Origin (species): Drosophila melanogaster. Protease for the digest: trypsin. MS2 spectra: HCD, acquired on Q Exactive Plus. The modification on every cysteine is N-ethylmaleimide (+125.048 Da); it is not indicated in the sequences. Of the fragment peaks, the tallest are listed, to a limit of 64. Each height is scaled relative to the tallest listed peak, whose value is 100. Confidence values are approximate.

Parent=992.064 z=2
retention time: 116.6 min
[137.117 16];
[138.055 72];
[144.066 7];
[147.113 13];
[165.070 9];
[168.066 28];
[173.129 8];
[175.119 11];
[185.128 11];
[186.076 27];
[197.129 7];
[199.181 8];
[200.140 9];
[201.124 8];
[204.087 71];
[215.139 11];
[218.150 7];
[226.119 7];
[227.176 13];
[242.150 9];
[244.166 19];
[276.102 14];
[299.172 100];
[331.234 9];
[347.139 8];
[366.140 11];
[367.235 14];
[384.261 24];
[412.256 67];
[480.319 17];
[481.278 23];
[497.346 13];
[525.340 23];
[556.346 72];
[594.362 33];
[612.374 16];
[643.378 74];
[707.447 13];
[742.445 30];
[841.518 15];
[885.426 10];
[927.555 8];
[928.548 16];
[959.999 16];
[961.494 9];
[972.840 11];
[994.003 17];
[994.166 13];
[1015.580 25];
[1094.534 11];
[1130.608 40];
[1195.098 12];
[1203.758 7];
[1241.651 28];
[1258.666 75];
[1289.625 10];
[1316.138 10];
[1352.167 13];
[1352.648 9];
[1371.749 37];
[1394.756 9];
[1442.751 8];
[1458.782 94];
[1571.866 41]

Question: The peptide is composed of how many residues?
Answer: 19 residues.

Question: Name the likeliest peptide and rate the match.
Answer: IGQILSIQDSSVVSPQLAK (prob. 99%)

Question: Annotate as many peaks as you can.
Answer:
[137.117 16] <unassigned>;
[138.055 72] <unassigned>;
[144.066 7] <unassigned>;
[147.113 13] <y1>;
[165.070 9] <unassigned>;
[168.066 28] <unassigned>;
[173.129 8] <unassigned>;
[175.119 11] <unassigned>;
[185.128 11] <internal LA>;
[186.076 27] <unassigned>;
[197.129 7] <unassigned>;
[199.181 8] <internal IL-CO>;
[200.140 9] <y2-H2O>;
[201.124 8] <y2-NH3>;
[204.087 71] <unassigned>;
[215.139 11] <unassigned>;
[218.150 7] <y2>;
[226.119 7] <internal PQ>;
[227.176 13] <internal IL>;
[242.150 9] <internal QI>;
[244.166 19] <unassigned>;
[276.102 14] <unassigned>;
[299.172 100] <b3>;
[331.234 9] <y3>;
[347.139 8] <unassigned>;
[366.140 11] <unassigned>;
[367.235 14] <unassigned>;
[384.261 24] <a4>;
[412.256 67] <b4>;
[480.319 17] <unassigned>;
[481.278 23] <unassigned>;
[497.346 13] <a5>;
[525.340 23] <b5>;
[556.346 72] <y5>;
[594.362 33] <b6-H2O>;
[612.374 16] <b6>;
[643.378 74] <y6>;
[707.447 13] <b7-H2O>;
[742.445 30] <y7>;
[841.518 15] <y8>;
[885.426 10] <unassigned>;
[927.555 8] <unassigned>;
[928.548 16] <y9>;
[959.999 16] <unassigned>;
[961.494 9] <unassigned>;
[972.840 11] <unassigned>;
[994.003 17] <unassigned>;
[994.166 13] <unassigned>;
[1015.580 25] <y10>;
[1094.534 11] <unassigned>;
[1130.608 40] <y11>;
[1195.098 12] <unassigned>;
[1203.758 7] <unassigned>;
[1241.651 28] <unassigned>;
[1258.666 75] <y12>;
[1289.625 10] <unassigned>;
[1316.138 10] <unassigned>;
[1352.167 13] <unassigned>;
[1352.648 9] <unassigned>;
[1371.749 37] <y13>;
[1394.756 9] <unassigned>;
[1442.751 8] <unassigned>;
[1458.782 94] <y14>;
[1571.866 41] <y15>

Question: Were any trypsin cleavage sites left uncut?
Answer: None were missed.

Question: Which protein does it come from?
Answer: Coenzyme Q8 (Coq8, Q9VYI6), residues 295 to 313.

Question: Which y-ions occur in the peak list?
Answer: y1, y2, y3, y5, y6, y7, y8, y9, y10, y11, y12, y13, y14 and y15.